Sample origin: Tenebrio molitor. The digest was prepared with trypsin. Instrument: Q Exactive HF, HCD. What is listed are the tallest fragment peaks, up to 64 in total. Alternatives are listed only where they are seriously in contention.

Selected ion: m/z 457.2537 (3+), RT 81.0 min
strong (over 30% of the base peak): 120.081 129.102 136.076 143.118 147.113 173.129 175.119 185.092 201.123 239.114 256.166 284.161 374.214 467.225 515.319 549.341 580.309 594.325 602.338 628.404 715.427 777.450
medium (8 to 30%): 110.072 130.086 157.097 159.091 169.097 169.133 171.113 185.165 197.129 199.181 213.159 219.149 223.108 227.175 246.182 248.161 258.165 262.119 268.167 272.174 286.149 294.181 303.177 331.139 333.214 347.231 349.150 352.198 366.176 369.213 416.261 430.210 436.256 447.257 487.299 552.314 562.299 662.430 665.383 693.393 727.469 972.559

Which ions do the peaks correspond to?
mz,ion
147.11,y1
246.18,y2
333.21,y3
447.26,y4
594.33,y5
693.39,y6
239.11,b2
352.20,b3
467.23,b4
580.31,b5
129.10,y1-H2O
130.09,y1-NH3
562.30,b5-H2O
552.31,a5
331.14,int(FNS-H2O)
349.15,int(FNS)
366.18,int(HLD)
110.07,H immonium
120.08,F immonium

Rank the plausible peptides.
1. THLDLPVFNSVK, near certain

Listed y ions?
y1, y2, y3, y4, y5 and y6.

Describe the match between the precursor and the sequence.
The theoretical m/z is 457.2540, which gives an error of -0.6 ppm.

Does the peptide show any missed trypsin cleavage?
There are none.